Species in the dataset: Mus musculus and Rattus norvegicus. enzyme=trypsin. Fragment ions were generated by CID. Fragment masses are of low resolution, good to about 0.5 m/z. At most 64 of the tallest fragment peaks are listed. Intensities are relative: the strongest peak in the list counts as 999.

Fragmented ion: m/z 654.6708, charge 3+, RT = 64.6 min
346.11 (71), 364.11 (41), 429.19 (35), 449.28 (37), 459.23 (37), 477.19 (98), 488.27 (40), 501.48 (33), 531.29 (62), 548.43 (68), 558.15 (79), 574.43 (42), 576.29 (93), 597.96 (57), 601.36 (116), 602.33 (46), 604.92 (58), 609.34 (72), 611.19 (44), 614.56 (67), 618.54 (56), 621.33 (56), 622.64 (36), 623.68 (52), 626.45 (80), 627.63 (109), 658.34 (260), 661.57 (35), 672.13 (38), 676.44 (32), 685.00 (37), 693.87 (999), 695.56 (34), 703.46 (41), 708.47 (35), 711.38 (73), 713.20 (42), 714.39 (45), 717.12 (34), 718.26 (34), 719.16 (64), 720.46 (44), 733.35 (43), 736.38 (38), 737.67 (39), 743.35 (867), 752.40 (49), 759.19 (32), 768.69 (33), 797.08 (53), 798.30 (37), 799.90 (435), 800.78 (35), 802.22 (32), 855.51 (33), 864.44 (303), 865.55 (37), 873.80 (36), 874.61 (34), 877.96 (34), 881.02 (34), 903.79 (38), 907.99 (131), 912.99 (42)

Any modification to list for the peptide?
Modified: yes (oxidation on M13).

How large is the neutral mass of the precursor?
By the relation M = (m/z − 1.00728) × 3, M is 1960.991 Da.

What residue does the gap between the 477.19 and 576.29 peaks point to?
A difference of 99.10 is observed; it matches valine (V), residue mass 99.07.

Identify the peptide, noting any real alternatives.
FSELVAPGHVQWM(+15.99)AVFK
Reliability: 99%
Close rivals: none found

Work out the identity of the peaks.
{"364.11": "b3", "477.19": "b4", "576.29": "b5", "611.19": "y5", "658.34": "y11++", "693.87": "y12++", "743.35": "y13++", "799.90": "y14++", "864.44": "y15++", "907.99": "y16++"}

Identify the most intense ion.
m/z 693.87 is y12++: the last 12 residues (APGHVQWMAVFK), charge 2+.

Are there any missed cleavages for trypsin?
It has none.

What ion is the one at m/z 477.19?
m/z 477.19 is due to b4, that is, the first 4 residues (FSEL), charge 1+.

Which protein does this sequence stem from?
Serine/threonine-protein kinase MRCK beta (Cdc42bpb, Q7TT50, Mus musculus), residues 1369 to 1385.